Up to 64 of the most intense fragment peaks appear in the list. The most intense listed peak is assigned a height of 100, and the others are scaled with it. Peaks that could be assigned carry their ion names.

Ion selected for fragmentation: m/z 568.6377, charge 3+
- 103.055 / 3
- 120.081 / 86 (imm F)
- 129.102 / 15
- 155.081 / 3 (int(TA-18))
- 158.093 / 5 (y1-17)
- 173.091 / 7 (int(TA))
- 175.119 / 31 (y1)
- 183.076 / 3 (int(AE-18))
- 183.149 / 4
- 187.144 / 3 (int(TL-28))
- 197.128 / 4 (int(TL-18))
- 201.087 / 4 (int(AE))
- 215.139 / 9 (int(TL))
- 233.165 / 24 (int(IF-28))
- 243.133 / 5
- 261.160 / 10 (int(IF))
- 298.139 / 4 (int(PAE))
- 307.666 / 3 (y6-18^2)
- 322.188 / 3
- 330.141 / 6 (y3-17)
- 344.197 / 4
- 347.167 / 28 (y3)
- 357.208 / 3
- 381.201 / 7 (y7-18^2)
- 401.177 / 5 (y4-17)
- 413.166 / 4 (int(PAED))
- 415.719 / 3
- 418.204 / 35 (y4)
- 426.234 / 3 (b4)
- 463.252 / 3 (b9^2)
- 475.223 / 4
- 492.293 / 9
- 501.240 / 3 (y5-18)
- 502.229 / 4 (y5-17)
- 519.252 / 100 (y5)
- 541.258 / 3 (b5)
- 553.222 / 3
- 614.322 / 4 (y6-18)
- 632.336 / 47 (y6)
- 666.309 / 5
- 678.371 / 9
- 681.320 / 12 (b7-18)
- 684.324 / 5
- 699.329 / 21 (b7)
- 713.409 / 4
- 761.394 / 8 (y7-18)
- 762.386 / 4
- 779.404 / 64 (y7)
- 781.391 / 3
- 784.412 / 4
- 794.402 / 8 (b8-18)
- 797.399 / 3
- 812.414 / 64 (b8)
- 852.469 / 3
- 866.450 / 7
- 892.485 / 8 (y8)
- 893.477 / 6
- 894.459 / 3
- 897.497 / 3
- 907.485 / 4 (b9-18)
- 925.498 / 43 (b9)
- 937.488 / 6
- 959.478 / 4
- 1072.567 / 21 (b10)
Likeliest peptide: KPAEDGTLIFLTAGDR - 0.99
Chemical formula: C75H122N20O25
Precursor mass error: +1.3 ppm
Intensity explained: 85%
Backbone bonds with an ion: 10 of 15
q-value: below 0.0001
Protein: 6-phosphogluconate dehydrogenase NADP-binding domain-containing protein (AXG93_2338s1100, A0A176VJ23)
Location: 210-225
Neutral mass: 1702.891 Da
Stretches of unproven order: K1-E4, G6-T7, G14-D15

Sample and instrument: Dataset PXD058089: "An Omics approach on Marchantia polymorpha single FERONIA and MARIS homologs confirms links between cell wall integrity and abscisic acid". Sample: Marchantia polymorpha. Sample details: run type: fraction series; material: thallus with rhizoids; pooled conditions: Tak-1, Tak-2, Mpfer-1, Mpmri-1; extract: strong cation exchange fractionation; fraction: SCX fraction 8. Proteolysis: trypsin. Instrument = Q Exactive Plus; fragmentation = HCD.